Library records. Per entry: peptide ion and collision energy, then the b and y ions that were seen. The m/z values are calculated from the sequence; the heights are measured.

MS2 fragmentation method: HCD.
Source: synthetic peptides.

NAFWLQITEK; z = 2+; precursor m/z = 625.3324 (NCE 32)
147.113 14 y(1)+
186.087 75 b(2)+
276.155 10 y(2)+
333.156 100 b(3)+
366.219 1 y(6)++
377.203 44 y(3)+
459.258 5 y(7)++
490.287 33 y(4)+
519.235 10 b(4)+
532.792 4 y(8)++
568.311 1 y(9)++
618.346 41 y(5)+
632.319 4 b(5)+
731.430 90 y(6)+
760.378 1 b(6)+
873.462 1 b(7)+
917.509 89 y(7)+
1064.578 52 y(8)+
1135.615 3 y(9)+

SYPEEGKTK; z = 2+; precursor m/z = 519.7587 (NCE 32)
147.113 6 y(1)+
248.160 3 y(2)+
251.103 10 b(2)+
376.255 1 y(3)+
394.711 100 y(7)++
433.277 6 y(4)+
476.243 3 y(8)++
562.320 14 y(5)+
691.362 13 y(6)+
788.415 56 y(7)+
892.405 1 b(8)+

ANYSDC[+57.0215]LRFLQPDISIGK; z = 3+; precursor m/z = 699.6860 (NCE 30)
147.113 17 y(1)+
186.087 65 b(2)+
204.134 26 y(2)+
317.218 11 y(3)+
349.151 6 b(3)+
365.211 15 y(7)++
404.250 21 y(4)+
517.334 17 y(5)+
620.793 6 b(10)++
637.367 8 y(11)++
729.414 66 y(7)+
773.924 18 y(13)++
831.438 42 y(14)++
857.473 14 y(8)+
874.954 100 y(15)++
956.485 61 y(16)++

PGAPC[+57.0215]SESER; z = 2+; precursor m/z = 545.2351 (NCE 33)
155.081 45 b(2)+
175.119 8 y(1)+
226.119 60 b(3)+
323.171 3 b(4)+
391.194 5 y(3)+
432.679 69 y(7)++
468.198 15 y(8)++
483.202 2 b(5)+
607.268 10 y(5)+
767.299 13 y(6)+
864.352 100 y(7)+
935.389 14 y(8)+
992.410 31 y(9)+

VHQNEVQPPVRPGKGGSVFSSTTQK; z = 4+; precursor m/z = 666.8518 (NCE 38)
147.113 23 y(1)+
237.135 100 b(2)+
275.171 10 y(2)+
304.643 12 b(5)++
365.193 21 b(3)+
376.219 14 y(3)+
477.267 11 y(4)+
479.236 10 b(4)+
564.299 15 y(5)+
608.279 56 b(5)+
610.667 8 y(18)+++
651.331 32 y(6)+
707.347 24 b(6)+
798.399 40 y(7)+
835.406 10 b(7)+
866.971 13 y(17)++
915.497 49 y(18)++